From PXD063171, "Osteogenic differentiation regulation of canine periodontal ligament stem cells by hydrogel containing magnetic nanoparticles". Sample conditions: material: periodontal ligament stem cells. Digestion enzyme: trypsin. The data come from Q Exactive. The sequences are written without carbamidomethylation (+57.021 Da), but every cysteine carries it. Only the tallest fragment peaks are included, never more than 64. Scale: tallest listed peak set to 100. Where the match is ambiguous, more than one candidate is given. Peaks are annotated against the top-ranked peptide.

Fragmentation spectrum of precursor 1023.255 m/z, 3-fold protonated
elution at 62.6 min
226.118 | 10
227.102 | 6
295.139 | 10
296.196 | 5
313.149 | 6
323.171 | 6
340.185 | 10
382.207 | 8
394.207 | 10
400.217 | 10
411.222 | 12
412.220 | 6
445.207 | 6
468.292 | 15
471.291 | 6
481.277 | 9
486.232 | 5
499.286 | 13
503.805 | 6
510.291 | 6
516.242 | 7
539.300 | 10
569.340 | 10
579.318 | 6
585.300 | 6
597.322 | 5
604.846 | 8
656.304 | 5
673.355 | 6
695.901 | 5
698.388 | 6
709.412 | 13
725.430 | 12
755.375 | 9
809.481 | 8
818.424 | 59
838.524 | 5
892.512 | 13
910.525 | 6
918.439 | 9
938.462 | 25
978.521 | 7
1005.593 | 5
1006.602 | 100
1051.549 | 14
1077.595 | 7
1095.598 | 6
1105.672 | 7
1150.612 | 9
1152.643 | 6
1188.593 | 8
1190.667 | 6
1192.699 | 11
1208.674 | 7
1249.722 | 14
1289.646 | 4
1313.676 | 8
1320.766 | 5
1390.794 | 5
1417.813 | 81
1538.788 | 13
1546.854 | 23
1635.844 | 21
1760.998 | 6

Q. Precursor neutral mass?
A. 3066.743 Da, from (m/z − 1.00728) × 3.

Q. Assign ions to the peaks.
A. y4 (468.292), y5 +T (569.340), y7 +GV (725.430), y10 +PAL (1006.602), y10++ (503.805), y11 +V (1105.672), y12 +S (1192.699), y13 +G (1249.722), y14 +A (1320.766), y15 +P (1417.813), y16 +E (1546.854), y18 +TI (1760.998), b5 (400.217), b6 +V (499.286), b12 (1095.598), b13 +L (1208.674), b5-H2O (382.207), b6-H2O (481.277), b11-H2O (978.521), b12-H2O (1077.595), b13-H2O (1190.667), b15-H2O (1390.794), a6 (471.291), internal-PAG (226.118), internal-EP (227.102), internal-PAGS (313.149), internal-PLE (340.185), internal-PLEA (411.222), internal-PAGSV (412.220), internal-PLEASV (597.322)

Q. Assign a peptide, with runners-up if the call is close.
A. VVGGSVPLEASVLVTIEPAGSVPALGVTPPVR
Estimated probability: 99%
Probable co-eluting peptide: NMPEIAVYPAFEAPPQYVLPTYEMAVK [z=3] - b6 (656.304), b7 (755.375), b8 (918.439), y8 (938.462), y9 (1051.549), y10 (1150.612), y11 (1313.676), y13 (1538.788), y14 (1635.844)